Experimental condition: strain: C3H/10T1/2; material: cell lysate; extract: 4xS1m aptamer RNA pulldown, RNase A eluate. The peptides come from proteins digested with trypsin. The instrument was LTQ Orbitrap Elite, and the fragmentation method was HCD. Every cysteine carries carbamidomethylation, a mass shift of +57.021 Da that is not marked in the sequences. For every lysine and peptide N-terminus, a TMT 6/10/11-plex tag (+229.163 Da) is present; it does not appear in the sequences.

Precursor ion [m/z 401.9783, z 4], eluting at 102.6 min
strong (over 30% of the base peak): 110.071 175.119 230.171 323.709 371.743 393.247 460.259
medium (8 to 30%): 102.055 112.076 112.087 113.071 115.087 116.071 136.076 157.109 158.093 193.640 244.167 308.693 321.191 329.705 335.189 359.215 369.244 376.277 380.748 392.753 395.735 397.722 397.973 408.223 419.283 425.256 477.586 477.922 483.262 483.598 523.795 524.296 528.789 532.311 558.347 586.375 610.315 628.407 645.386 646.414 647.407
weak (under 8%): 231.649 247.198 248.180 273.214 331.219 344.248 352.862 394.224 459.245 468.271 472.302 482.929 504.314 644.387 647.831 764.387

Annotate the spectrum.
E immonium: 102.055
H immonium: 110.071
R-NH3 immonium: 112.087
Y immonium: 136.076
y1-H2O: 157.109
y1-NH3: 158.093
y1: 175.119
b1++: 193.640
whole tag: 230.171
y3++: 331.219
b3-NH3++: 335.189
y6+++: 352.862
y4++: 395.735
p-NH3++++: 397.722
p-NH3++++ isotope: 397.973
b4++: 408.223
y5++: 460.259
y6++: 528.789
b2-NH3: 532.311
y7++: 610.315
y3-NH3: 644.387

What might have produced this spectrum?
RYHEEKER
Conf.: confident

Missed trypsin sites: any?
No cut occurred after R1 and K6, so the count is 2.

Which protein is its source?
Splicing factor 3A subunit 3 (Sf3a3, Q9D554), residues 10 to 17.

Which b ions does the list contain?
b1 and b4.

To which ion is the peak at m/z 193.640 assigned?
The peak at m/z 193.640 is assigned to b1++, which represents the first residue (R), charge 2+.